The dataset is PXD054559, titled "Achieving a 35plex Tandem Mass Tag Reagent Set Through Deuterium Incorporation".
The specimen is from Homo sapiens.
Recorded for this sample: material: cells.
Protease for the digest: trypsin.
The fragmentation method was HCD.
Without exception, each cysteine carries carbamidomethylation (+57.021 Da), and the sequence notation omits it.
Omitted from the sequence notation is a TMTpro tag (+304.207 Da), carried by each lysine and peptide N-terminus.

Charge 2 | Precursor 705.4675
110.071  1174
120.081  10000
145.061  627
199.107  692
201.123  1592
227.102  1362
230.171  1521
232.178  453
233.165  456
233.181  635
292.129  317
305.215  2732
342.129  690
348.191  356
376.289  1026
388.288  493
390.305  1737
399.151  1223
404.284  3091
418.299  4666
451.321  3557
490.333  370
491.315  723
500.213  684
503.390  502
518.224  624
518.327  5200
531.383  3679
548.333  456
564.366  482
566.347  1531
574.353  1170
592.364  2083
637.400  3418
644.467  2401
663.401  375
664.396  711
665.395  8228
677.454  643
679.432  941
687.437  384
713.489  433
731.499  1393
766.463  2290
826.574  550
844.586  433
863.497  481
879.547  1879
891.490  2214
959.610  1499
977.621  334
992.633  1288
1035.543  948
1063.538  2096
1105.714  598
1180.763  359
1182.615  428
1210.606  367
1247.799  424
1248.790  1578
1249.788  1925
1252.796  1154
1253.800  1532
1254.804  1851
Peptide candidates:
1. LILSLDK [fair]
2. ILLSLDK [speculative]
3. LLISLDK [speculative]
Precursor neutral mass: 1408.920 Da
Assigned peaks (first sequence): 305.215 cleaved tag, 390.305 a1, 418.299 b1, 451.321 y1, 503.390 a2, 531.383 b2, 548.333 y2-H2O, 566.347 y2, 644.467 b3, 679.432 y3, 713.489 b4-H2O, 731.499 b4, 766.463 y4, 826.574 b5-H2O, 844.586 b5, 879.547 y5, 959.610 b6, 992.633 y6